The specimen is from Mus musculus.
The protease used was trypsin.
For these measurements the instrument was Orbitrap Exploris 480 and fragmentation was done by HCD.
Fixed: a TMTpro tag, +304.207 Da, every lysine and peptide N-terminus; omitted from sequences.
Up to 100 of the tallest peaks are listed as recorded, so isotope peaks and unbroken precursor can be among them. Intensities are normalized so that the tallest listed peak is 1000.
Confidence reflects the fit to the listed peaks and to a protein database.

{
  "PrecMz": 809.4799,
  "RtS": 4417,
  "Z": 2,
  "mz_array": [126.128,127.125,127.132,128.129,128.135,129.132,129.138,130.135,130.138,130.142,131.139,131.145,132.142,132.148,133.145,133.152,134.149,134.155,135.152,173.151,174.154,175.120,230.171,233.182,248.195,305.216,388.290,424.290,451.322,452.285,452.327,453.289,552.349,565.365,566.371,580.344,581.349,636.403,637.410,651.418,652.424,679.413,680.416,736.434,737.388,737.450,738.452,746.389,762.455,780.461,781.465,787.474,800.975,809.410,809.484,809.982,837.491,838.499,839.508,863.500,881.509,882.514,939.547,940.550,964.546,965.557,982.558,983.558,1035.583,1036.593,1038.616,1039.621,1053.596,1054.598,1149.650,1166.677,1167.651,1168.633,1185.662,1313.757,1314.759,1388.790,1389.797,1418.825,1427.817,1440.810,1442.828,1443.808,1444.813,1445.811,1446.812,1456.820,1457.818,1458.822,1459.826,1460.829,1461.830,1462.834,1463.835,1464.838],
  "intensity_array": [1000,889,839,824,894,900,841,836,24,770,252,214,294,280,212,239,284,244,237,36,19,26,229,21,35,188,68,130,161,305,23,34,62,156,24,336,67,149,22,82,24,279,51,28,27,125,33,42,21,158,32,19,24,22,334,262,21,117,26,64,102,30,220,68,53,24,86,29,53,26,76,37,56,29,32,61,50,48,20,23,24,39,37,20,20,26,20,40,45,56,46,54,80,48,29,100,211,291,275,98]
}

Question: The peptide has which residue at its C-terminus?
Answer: K = lysine.

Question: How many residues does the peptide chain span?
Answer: Peptide length = 9 residues.

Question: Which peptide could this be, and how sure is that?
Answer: FQVTTTANK (high, 99%)

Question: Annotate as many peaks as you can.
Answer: {"451.322": "y1", "565.365": "y2", "636.403": "y3", "737.450": "y4", "838.499": "y5", "939.547": "y6", "1038.616": "y7", "1166.677": "y8", "452.285": "b1", "580.344": "b2", "679.413": "b3", "780.461": "b4", "881.509": "b5", "982.558": "b6", "1053.596": "b7", "1149.650": "y8-NH3", "762.455": "b4-H2O", "863.500": "b5-H2O", "964.546": "b6-H2O", "1035.583": "b7-H2O", "424.290": "a1", "552.349": "a2", "651.418": "a3", "809.484": "precursor²⁺", "305.216": "tag ion", "126.128": "tag reporter", "127.125": "tag reporter", "127.132": "tag reporter", "128.129": "tag reporter", "128.135": "tag reporter", "129.132": "tag reporter", "129.138": "tag reporter", "130.135": "tag reporter", "130.138": "tag reporter", "130.142": "tag reporter", "131.139": "tag reporter", "131.145": "tag reporter", "132.142": "tag reporter", "132.148": "tag reporter", "133.145": "tag reporter", "133.152": "tag reporter", "134.149": "tag reporter", "134.155": "tag reporter", "135.152": "tag reporter", "452.327": "y1 iso1", "453.289": "b1 iso1", "566.371": "y2 iso1", "581.349": "b2 iso1", "637.410": "y3 iso1", "652.424": "a3 iso1", "680.416": "b3 iso1", "738.452": "y4 iso1", "781.465": "b4 iso1", "809.982": "precursor²⁺ iso1", "839.508": "y5 iso1", "882.514": "b5 iso1", "940.550": "y6 iso1", "965.557": "b6-H2O iso1", "983.558": "b6 iso1", "1036.593": "b7-H2O iso1", "1039.621": "y7 iso1", "1054.598": "b7 iso1"}